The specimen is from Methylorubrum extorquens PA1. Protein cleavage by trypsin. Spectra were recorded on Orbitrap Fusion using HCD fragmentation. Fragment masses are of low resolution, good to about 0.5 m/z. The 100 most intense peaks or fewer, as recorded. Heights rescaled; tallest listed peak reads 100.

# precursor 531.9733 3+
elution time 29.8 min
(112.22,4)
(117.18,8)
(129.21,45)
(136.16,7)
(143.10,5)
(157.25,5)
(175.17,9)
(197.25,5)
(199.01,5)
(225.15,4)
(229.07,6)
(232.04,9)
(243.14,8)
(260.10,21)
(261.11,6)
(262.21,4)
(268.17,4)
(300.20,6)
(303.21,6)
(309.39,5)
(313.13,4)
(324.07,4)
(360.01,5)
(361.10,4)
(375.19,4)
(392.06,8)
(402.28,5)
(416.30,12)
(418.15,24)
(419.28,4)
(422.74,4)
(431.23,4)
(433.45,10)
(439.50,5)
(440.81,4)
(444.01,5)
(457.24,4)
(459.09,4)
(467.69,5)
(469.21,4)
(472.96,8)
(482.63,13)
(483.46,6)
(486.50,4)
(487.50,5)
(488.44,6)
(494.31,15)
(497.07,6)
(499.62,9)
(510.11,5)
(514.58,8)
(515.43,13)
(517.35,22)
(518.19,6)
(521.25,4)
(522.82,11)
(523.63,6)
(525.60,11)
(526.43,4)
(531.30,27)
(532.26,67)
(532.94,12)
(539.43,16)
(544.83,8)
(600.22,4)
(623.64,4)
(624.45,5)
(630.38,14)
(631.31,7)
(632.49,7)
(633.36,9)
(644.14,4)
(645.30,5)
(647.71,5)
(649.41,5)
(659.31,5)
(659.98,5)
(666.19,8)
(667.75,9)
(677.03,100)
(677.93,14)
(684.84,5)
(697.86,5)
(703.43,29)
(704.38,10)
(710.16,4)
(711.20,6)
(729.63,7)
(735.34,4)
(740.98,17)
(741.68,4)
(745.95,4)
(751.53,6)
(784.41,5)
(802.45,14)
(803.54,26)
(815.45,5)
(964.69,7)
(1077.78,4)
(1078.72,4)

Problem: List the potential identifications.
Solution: LKGRPPTDVLVGEGR (confidence 99%)

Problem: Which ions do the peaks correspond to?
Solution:
| m/z | ion |
|---|---|
| 175.17 | y(1) |
| 232.04 | y(2) |
| 418.15 | y(4) |
| 517.35 | y(5) |
| 630.38 | y(6) |
| 422.74 | y(8)²⁺ |
| 677.03 | y(13)²⁺ |
| 740.98 | y(14)²⁺ |
| 494.31 | y(14)³⁺ |
| 649.41 | b(6) |
| 433.45 | b(8)²⁺ |
| 964.69 | b(9) |
| 482.63 | b(9)²⁺ |
| 539.43 | b(10)²⁺ |
| 419.28 | y(4) 13C |
| 518.19 | y(5) 13C |

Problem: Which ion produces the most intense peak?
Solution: What appears at m/z 677.03 is y(13)²⁺, namely the last 13 residues (GRPPTDVLVGEGR), charge 2+.

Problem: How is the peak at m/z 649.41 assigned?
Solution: What appears at m/z 649.41 is b(6), namely the first 6 residues (LKGRPP), charge 1+.

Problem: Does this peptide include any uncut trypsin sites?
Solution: The missed-cleavage count is 1, with no cut after K2.

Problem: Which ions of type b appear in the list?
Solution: b6, b8, b9 and b10.